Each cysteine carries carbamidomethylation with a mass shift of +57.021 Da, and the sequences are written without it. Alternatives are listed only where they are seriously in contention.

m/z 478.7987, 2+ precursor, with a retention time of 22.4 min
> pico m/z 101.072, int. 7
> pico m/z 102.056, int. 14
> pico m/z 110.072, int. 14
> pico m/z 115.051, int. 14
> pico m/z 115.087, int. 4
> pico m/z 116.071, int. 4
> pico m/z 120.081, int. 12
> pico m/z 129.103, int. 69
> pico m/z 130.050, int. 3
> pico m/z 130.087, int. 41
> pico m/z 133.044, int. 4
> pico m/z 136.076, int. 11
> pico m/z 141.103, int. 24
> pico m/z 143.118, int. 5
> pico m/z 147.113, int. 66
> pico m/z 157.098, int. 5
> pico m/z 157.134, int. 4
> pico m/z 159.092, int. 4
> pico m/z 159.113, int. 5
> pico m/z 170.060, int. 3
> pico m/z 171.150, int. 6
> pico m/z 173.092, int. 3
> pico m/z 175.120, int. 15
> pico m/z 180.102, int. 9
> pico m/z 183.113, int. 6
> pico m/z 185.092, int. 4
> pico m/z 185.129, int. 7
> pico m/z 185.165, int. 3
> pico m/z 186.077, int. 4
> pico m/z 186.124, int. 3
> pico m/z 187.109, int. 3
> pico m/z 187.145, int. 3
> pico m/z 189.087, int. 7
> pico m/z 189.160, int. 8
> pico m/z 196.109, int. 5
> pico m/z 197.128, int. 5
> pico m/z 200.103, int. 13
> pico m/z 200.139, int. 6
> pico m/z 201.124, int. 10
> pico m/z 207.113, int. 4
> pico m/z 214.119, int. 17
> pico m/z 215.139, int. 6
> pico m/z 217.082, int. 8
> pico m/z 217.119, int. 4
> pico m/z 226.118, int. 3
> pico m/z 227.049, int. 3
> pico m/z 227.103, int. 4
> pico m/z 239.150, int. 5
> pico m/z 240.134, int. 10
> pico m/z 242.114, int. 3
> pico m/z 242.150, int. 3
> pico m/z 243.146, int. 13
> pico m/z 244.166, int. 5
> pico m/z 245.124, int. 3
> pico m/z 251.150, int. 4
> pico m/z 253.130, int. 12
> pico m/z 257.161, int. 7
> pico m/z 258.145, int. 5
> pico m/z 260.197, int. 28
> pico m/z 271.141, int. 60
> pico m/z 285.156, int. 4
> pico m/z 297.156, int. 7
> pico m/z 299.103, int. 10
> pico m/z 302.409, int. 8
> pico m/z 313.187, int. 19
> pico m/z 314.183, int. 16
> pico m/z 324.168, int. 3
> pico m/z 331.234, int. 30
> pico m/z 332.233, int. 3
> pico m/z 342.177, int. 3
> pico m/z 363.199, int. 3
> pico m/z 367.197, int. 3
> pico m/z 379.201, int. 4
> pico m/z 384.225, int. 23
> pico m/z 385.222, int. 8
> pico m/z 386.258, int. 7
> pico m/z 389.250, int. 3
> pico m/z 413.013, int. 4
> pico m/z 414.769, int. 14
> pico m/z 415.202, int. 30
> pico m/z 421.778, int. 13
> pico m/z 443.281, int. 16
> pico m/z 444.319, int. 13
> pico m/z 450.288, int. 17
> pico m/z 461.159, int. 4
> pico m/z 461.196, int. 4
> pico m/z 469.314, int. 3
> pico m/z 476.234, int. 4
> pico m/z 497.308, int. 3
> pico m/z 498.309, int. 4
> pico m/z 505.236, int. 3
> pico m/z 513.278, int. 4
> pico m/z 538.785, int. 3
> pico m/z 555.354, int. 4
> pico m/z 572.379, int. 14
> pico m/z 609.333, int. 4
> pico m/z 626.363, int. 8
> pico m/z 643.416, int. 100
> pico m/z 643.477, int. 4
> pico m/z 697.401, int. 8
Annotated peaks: 147.113 (y1); 260.197 (y2); 331.234 (y3); 444.319 (y4); 572.379 (y5); 643.416 (y6); 443.281 (y7++); 314.183 (b2); 385.222 (b3); 513.278 (b4); 626.363 (b5); 697.401 (b6); 129.103 (y1-H2O); 130.087 (y1-NH3); 555.354 (y5-NH3); 297.156 (b2-NH3); 609.333 (b5-NH3); 313.187 (internal-AQI); 384.225 (internal-AQIA); 101.072 (immonium Q)
Interpretation: AK(gg)AQIALK
Confidence: secure
Alternatives: -
Chemical formula: C42H77N13O12
Monoisotopic mass: 955.5815 Da
Share of listed intensity explained: 45%
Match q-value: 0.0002
Protein match: Malate dehydrogenase, cytoplasmic (MDH1, P40925)
Location: 163-170
Precursor neutral mass: 955.583 Da

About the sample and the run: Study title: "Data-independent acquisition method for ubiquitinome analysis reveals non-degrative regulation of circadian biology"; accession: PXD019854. In terms of species, the sample is from Homo sapiens. Digested with trypsin. Recorded with HCD fragmentation (instrument: Q Exactive).